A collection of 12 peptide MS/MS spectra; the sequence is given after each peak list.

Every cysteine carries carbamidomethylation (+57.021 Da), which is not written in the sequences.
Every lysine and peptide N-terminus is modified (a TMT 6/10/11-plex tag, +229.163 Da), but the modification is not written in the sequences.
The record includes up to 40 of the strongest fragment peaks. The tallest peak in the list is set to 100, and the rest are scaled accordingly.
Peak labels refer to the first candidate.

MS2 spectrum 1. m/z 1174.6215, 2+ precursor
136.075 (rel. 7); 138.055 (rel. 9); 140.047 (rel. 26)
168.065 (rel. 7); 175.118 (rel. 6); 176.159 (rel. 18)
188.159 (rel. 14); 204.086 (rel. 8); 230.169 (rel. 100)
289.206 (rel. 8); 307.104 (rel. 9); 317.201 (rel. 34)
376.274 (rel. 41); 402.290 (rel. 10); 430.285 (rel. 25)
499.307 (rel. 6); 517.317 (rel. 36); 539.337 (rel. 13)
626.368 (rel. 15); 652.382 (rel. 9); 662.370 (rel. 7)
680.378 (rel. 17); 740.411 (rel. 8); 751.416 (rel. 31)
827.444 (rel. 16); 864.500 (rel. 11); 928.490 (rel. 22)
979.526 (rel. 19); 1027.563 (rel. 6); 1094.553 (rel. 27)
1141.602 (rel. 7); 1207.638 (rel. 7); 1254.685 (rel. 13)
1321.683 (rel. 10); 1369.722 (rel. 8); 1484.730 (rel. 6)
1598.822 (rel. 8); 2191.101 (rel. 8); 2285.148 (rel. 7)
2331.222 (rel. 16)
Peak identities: y1 at 376.274 | y2 at 539.337 | y3 at 626.368 | y4 at 740.411 | y5 at 827.444 | y6 at 928.490 | y7 at 1027.563 | y8 at 1141.602 | y9 at 1254.685 | y10 at 1369.722 | y11 at 1484.730 | b1 at 317.201 | b2 at 430.285 | b3 at 517.317 | b4 at 680.378 | b5 at 751.416 | b6 at 864.500 | b7 at 979.526 | b8 at 1094.553 | b9 at 1207.638 | b10 at 1321.683 | b3-H2O at 499.307 | b4-H2O at 662.370 | a1 at 289.206 | a2 at 402.290 | a4 at 652.382 | immonium Y at 136.075 | intact tag at 230.169
Putative IDs: {"SLSYALDDLNVTSNSYK": "99%"}
Chemical formula: C98[13C]8H168N22[15N]2O35 | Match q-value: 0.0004 | Taxon: Nematostella vectensis

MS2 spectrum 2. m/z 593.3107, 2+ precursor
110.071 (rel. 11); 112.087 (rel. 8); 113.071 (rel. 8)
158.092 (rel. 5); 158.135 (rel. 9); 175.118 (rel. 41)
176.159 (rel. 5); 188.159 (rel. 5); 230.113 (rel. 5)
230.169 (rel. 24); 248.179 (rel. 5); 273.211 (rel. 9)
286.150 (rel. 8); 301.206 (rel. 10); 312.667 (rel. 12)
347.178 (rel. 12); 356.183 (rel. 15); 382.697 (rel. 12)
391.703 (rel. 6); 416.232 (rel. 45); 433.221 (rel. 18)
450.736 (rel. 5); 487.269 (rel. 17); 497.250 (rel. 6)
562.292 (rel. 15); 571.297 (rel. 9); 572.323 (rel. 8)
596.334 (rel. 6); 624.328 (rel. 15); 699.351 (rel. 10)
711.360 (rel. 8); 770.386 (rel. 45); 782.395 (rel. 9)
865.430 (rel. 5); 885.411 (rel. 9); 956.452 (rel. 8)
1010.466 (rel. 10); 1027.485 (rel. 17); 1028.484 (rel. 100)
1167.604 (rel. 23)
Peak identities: y1 at 175.118 | y5 at 562.292 | y6 at 699.351 | y7 at 770.386 | y8 at 885.411 | b1 at 301.206 | b2 at 416.232 | b3 at 487.269 | b4 at 624.328 | b4++ at 312.667 | b5 at 711.360 | b5++ at 356.183 | b6 at 782.395 | b6++ at 391.703 | y1-NH3 at 158.092 | y2-NH3 at 286.150 | b5-H2O++ at 347.178 | b6-H2O++ at 382.697 | b7-H2O at 865.430 | b7-H2O++ at 433.221 | b8-H2O++ at 497.250 | a1 at 273.211 | a4 at 596.334 | internal TQ at 230.113 | immonium H at 110.071 | immonium R-NH3 at 112.087 | intact tag at 230.169
Putative IDs: {"ADAHSATQR": "99%"}
Chemical formula: C45[13C]4H81N16[15N]O17 | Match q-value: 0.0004 | Taxon: Nematostella vectensis

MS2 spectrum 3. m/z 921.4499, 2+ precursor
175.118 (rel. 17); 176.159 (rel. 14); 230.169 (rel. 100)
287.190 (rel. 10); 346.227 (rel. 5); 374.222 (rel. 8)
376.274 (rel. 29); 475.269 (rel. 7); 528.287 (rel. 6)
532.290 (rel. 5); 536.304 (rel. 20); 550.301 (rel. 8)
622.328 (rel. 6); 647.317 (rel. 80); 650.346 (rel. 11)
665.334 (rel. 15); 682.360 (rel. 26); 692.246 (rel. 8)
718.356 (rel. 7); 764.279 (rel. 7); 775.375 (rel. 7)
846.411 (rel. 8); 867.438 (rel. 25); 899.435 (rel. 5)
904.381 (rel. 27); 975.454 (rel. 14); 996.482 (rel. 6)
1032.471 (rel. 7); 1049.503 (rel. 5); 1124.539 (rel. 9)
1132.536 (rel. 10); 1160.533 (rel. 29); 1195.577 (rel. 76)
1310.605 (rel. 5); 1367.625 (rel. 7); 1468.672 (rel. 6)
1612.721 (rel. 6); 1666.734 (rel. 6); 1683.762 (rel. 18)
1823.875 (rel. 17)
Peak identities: y1 at 175.118 | y5 at 528.287 | y7 at 682.360 | y9 at 867.438 | y10 at 996.482 | y12 at 1124.539 | y13 at 1195.577 | y14 at 1310.605 | y15 at 1367.625 | y16 at 1468.672 | b1 at 287.190 | b2 at 374.222 | b3 at 475.269 | b4 at 532.290 | b5 at 647.317 | b6 at 718.356 | b7 at 775.375 | b8 at 846.411 | b9 at 975.454 | b10 at 1032.471 | b11 at 1160.533 | y7-NH3 at 665.334 | y11-H2O at 1049.503 | a2 at 346.227 | a11 at 1132.536 | intact tag at 230.169
Putative IDs: {"GSTGDAGAEGQPGPAGQR": "99%"}
Chemical formula: C71[13C]4H121N24[15N]O29 | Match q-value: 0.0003 | Taxon: Nematostella vectensis

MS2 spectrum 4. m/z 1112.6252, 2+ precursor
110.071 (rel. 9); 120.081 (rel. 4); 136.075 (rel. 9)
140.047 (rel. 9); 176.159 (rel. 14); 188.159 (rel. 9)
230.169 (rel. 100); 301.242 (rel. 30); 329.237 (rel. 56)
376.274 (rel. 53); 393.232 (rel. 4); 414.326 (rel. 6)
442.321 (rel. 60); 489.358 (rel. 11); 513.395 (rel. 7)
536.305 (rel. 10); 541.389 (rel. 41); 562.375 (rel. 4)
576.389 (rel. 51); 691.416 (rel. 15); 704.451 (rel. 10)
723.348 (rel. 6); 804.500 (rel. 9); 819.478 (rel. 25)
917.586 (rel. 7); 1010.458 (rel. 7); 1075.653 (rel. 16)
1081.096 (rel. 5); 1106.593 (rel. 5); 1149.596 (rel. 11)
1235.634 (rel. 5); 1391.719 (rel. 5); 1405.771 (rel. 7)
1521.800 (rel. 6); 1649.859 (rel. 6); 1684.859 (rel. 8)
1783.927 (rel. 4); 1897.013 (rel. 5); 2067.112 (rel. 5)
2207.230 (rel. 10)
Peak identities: y1 at 376.274 | y2 at 489.358 | y3 at 576.389 | y4 at 691.416 | y5 at 804.500 | y6 at 917.586 | y8 at 1075.653 | y11 at 1405.771 | b1 at 329.237 | b2 at 442.321 | b3 at 541.389 | b4 at 704.451 | b5 at 819.478 | b8 at 1149.596 | a1 at 301.242 | a2 at 414.326 | a3 at 513.395 | immonium Y at 136.075 | intact tag at 230.169
Putative IDs: {"VLVYDTNDGTLIDSLK": "99%"}
Chemical formula: C94[13C]8H168N20[15N]2O32 | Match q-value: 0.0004 | Taxon: Nematostella vectensis

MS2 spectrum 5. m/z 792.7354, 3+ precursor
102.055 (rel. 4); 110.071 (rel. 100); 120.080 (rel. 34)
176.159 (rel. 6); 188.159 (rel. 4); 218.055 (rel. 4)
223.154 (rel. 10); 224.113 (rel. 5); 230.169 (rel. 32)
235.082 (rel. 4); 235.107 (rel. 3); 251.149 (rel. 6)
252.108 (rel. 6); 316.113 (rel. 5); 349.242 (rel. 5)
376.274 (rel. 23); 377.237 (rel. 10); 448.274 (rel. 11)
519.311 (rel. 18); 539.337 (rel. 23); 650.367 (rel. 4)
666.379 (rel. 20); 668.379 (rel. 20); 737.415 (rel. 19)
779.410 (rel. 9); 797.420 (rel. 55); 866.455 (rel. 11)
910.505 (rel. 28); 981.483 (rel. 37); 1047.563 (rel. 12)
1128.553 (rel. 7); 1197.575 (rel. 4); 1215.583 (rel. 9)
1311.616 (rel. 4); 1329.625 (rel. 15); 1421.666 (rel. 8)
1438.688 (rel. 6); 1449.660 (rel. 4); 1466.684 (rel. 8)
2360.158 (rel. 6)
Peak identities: y1 at 376.274 | y2 at 539.337 | y3 at 668.379 | y4 at 797.420 | y5 at 910.505 | y6 at 1047.563 | b1 at 377.237 | b2 at 448.274 | b3 at 519.311 | b4 at 666.379 | b5 at 737.415 | b6 at 866.455 | b7 at 981.483 | b8 at 1128.553 | b9 at 1215.583 | b10 at 1329.625 | b11 at 1466.684 | y3-H2O at 650.367 | y4-H2O at 779.410 | b9-H2O at 1197.575 | b10-H2O at 1311.616 | b11-NH3 at 1449.660 | a1 at 349.242 | a11 at 1438.688 | internal HI-CO at 223.154 | internal NH-CO at 224.113 | internal FS at 235.107 | internal HI at 251.149 | internal NH at 252.108 | internal AED at 316.113 | immonium E at 102.055 | immonium H at 110.071 | immonium F at 120.080 | intact tag at 230.169
Putative IDs: {"FAAFAEDFSNHIEEYK": "99%"}
Chemical formula: C105[13C]8H160N22[15N]2O32 | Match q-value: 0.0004 | Taxon: Nematostella vectensis

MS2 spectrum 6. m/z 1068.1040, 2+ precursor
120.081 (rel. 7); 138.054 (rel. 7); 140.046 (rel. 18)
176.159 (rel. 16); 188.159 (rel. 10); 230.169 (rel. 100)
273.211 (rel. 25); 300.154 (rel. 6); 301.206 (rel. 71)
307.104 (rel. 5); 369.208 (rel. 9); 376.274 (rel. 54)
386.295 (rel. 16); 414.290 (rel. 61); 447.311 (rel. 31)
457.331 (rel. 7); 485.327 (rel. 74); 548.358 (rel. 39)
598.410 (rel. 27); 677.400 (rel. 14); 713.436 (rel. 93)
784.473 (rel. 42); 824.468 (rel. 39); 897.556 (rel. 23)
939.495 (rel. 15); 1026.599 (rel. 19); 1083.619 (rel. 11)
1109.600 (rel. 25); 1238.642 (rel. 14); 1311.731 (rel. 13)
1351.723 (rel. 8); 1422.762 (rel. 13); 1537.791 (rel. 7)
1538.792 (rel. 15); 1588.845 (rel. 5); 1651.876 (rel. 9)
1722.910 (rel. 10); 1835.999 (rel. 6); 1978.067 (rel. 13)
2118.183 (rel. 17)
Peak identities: y1 at 376.274 | y2 at 447.311 | y3 at 548.358 | y4 at 677.400 | y5 at 824.468 | y6 at 939.495 | y8 at 1109.600 | y9 at 1238.642 | y10 at 1351.723 | y11 at 1422.762 | y12 at 1537.791 | b1 at 301.206 | b2 at 414.290 | b3 at 485.327 | b4 at 598.410 | b5 at 713.436 | b6 at 784.473 | b7 at 897.556 | b8 at 1026.599 | b9 at 1083.619 | b11 at 1311.731 | a1 at 273.211 | a2 at 386.295 | a3 at 457.331 | internal ALD at 300.154 | immonium F at 120.081 | intact tag at 230.169
Putative IDs: {"ALALDALEGLDFETAK": "99%"}
Chemical formula: C91[13C]8H161N19[15N]2O30 | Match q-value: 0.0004 | Taxon: Nematostella vectensis

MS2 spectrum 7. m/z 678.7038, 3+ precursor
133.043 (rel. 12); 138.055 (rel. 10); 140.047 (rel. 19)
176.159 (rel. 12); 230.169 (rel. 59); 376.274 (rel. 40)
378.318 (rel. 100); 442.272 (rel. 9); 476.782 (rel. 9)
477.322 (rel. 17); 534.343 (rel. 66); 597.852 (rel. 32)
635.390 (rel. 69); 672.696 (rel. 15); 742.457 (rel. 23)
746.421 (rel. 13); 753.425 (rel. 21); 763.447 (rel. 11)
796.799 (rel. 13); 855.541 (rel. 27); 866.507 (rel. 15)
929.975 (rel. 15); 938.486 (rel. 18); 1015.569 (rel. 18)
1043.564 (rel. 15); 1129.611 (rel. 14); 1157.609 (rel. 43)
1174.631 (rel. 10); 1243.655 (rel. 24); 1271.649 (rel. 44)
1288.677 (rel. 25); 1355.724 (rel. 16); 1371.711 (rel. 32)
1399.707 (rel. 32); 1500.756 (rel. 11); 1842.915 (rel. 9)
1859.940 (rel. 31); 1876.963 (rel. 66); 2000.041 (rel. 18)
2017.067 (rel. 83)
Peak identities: y1 at 376.274 | y2 at 477.322 | y3 at 534.343 | y4 at 635.390 | y5 at 763.447 | b6++ at 442.272 | b7 at 1043.564 | b8 at 1157.609 | b9 at 1271.649 | b10 at 1399.707 | b11 at 1500.756 | y5-NH3 at 746.421 | b5-NH3 at 753.425 | b6-NH3 at 866.507 | a7 at 1015.569 | a8 at 1129.611 | a9 at 1243.655 | a10 at 1371.711 | prec-H2O+++ at 672.696 | immonium C(cam) at 133.043 | intact tag at 230.169
Putative IDs: {"MRPGVICNNQTGTK": "99%"}
Chemical formula: C79[13C]8H150N24[15N]2O25S2 | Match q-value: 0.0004 | Taxon: Nematostella vectensis

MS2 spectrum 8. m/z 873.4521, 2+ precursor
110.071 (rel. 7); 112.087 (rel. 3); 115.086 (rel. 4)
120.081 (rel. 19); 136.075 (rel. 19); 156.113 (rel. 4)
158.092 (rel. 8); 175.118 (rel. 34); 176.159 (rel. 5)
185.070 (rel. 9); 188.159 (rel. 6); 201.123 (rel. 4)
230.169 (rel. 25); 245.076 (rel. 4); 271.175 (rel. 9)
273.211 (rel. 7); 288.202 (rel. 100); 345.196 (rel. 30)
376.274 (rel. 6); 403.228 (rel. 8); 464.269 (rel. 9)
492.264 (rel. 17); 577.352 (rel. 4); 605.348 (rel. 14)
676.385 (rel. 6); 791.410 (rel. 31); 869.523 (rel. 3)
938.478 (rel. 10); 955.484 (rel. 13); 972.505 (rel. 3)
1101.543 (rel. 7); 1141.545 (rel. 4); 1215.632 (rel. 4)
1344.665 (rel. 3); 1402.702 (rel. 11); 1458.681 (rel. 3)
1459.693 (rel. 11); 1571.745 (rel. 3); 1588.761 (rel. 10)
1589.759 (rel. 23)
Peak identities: y1 at 175.118 | y2 at 288.202 | y3 at 403.228 | y7 at 955.484 | y9 at 1141.545 | b1 at 345.196 | b2 at 492.264 | b3 at 605.348 | b4 at 676.385 | b5 at 791.410 | b6 at 938.478 | b7 at 1101.543 | b10 at 1458.681 | y1-NH3 at 158.092 | y2-NH3 at 271.175 | a2 at 464.269 | a3 at 577.352 | internal ED at 245.076 | immonium R-NH3 at 112.087 | immonium F at 120.081 | immonium Y at 136.075 | intact tag at 230.169
Putative IDs: {"DFLADFYLEDLR": "99%"}
Chemical formula: C79[13C]4H121N16[15N]O24 | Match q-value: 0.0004 | Taxon: Nematostella vectensis

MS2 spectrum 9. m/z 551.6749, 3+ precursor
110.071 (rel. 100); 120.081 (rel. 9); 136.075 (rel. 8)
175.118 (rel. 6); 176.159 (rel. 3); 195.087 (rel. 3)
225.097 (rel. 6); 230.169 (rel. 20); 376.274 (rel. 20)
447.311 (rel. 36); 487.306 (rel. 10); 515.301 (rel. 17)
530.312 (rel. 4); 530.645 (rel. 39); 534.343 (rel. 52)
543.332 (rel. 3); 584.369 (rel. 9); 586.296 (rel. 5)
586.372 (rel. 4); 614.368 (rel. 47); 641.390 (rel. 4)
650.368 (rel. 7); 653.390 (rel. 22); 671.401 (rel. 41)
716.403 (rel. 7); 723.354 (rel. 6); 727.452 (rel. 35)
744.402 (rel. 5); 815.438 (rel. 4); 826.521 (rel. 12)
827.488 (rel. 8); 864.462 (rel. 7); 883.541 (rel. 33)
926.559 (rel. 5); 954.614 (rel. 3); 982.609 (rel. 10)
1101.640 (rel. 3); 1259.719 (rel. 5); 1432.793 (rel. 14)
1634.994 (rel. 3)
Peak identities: y1 at 376.274 | y2 at 447.311 | y3 at 534.343 | y4 at 671.401 | y6 at 827.488 | y7 at 926.559 | b3 at 515.301 | b4 at 614.368 | b5 at 727.452 | b6 at 826.521 | b7 at 883.541 | b8 at 982.609 | y4-H2O at 653.390 | b11-H2O at 1259.719 | a3 at 487.306 | a4 at 586.372 | a8 at 954.614 | internal HS at 225.097 | immonium H at 110.071 | intact tag at 230.169
Putative IDs: {"DGLVIVGVHSAK": "99%"}
Chemical formula: C69[13C]8H131N17[15N]2O20 | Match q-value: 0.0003 | Taxon: Nematostella vectensis

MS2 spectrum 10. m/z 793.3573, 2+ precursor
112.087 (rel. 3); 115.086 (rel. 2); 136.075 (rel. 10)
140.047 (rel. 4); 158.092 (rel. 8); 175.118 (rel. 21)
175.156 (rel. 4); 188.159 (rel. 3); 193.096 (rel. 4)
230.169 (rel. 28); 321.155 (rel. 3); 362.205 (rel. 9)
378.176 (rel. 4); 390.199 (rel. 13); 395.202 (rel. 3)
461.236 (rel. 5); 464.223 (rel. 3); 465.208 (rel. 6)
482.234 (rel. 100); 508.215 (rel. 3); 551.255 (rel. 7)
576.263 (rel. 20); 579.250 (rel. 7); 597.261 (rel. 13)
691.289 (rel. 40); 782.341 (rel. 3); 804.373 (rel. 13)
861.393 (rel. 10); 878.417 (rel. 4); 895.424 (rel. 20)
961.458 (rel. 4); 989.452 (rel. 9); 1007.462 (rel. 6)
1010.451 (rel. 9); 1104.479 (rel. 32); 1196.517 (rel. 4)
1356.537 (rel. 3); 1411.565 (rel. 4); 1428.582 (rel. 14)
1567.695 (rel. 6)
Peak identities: y1 at 175.118 | y3 at 395.202 | y4 at 482.234 | y5 at 597.261 | y7 at 782.341 | y8 at 895.424 | y9 at 1010.451 | y11 at 1196.517 | b1 at 390.199 | b2 at 461.236 | b3 at 576.263 | b4 at 691.289 | b5 at 804.373 | b6 at 861.393 | b7 at 989.452 | b8 at 1104.479 | y1-NH3 at 158.092 | y2-NH3 at 321.155 | y3-NH3 at 378.176 | y4-H2O at 464.223 | y4-NH3 at 465.208 | y5-H2O at 579.250 | a1 at 362.205 | a7 at 961.458 | immonium R-NH3 at 112.087 | immonium Y at 136.075 | intact tag at 230.169
Putative IDs: {"CADDLGQDSGYR": "99%"}
Chemical formula: C61[13C]4H101N18[15N]O25S | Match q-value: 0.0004 | Taxon: Nematostella vectensis

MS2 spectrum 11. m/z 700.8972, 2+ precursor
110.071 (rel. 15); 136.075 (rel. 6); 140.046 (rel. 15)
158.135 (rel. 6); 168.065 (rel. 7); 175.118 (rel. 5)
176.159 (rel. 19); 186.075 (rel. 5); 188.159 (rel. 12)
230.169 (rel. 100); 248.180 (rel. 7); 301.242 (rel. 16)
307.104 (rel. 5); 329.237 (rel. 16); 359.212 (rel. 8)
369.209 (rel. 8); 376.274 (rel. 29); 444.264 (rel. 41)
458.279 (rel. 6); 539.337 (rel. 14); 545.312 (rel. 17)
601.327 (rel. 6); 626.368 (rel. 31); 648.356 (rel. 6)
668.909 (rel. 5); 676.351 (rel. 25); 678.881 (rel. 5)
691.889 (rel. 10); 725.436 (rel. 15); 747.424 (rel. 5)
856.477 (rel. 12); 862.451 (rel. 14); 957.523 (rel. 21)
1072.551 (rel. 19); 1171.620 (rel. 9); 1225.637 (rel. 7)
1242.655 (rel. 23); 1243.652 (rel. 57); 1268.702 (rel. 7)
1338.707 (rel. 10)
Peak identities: y1 at 376.274 | y2 at 539.337 | y3 at 626.368 | y4 at 725.436 | y5 at 856.477 | y6 at 957.523 | y7 at 1072.551 | b1 at 329.237 | b2 at 444.264 | b3 at 545.312 | b4 at 676.351 | b6 at 862.451 | a1 at 301.242 | a4 at 648.356 | prec-H2O++ at 691.889 | immonium Y at 136.075 | intact tag at 230.169
Putative IDs: {"VDTMVSYK": "99%"}
Chemical formula: C57[13C]8H107N11[15N]2O18S | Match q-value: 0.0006 | Taxon: Nematostella vectensis

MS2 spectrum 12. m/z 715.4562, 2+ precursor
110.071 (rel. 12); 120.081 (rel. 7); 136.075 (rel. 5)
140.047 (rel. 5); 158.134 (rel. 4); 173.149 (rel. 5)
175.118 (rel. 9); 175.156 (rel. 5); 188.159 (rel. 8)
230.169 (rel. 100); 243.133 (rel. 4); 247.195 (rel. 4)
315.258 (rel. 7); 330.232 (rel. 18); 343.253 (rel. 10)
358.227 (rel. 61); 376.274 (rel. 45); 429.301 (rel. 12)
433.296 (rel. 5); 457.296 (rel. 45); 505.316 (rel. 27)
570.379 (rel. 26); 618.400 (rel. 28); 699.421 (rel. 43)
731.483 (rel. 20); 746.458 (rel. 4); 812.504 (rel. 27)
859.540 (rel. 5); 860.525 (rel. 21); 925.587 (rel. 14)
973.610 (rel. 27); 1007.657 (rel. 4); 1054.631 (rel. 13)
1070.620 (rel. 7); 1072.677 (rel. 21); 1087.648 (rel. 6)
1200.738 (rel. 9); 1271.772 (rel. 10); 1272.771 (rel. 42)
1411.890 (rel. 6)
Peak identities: y1 at 376.274 | y2 at 505.316 | y3 at 618.400 | y4 at 731.483 | y5 at 860.525 | y6 at 973.610 | y7 at 1072.677 | b1 at 358.227 | b2 at 457.296 | b3 at 570.379 | b4 at 699.421 | b5 at 812.504 | b6 at 925.587 | b7 at 1054.631 | a1 at 330.232 | a2 at 429.301 | internal IE at 243.133 | intact tag at 230.169
Putative IDs: {"QVIEILEK": "99%"}
Chemical formula: C60[13C]8H118N12[15N]2O18 | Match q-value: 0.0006 | Taxon: Nematostella vectensis

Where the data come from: Sample species: Nematostella vectensis. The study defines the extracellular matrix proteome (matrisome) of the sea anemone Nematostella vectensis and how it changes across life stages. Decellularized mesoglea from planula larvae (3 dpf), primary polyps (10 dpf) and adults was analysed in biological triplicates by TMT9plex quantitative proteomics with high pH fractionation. Peptides were generated by digestion with trypsin. Acquisition instrument: Q Exactive.